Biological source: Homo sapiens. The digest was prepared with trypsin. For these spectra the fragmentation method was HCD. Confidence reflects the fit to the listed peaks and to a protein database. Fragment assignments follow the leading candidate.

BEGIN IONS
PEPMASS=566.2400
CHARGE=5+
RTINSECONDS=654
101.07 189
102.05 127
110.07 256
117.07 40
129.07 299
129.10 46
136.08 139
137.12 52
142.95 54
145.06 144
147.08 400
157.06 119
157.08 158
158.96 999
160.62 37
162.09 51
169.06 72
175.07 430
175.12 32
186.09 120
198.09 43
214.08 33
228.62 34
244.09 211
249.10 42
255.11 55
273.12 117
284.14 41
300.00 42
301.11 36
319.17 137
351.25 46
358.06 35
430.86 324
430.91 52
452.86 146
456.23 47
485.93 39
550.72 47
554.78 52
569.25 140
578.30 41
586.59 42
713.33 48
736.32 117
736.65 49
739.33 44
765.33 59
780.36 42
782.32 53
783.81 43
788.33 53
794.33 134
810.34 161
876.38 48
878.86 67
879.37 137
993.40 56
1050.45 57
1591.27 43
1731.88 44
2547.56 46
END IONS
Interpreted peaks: 175.12 -> y(1), 319.17 -> y(3), 456.23 -> y(4), 228.62 -> y(4)++, 713.33 -> y(6), 1050.45 -> y(9), 569.25 -> y(10)++, 810.34 -> y(16)++, 878.86 -> y(17)++, 175.07 -> b(2), 284.14 -> y(5)-NH3++, 157.06 -> b(2)-H2O, 244.09 -> b(3)-H2O, 301.11 -> b(4)-H2O, 147.08 -> a(2), 255.11 -> internal-SGQ-H2O, 273.12 -> internal-SGQ, 101.07 -> imm Q, 102.05 -> imm E, 110.07 -> imm H, 136.08 -> imm Y, 879.37 -> y(17)++ M+1
Suggested sequence: SSSGQSSGYTQHGSGSGHSSSYEQHGSR isolated at M+1
Certainty: strong, 90%
Close rivals: none close
Modifications: none
Monoisotopic mass: 2825.1622 Da
Protein's organism: Homo sapiens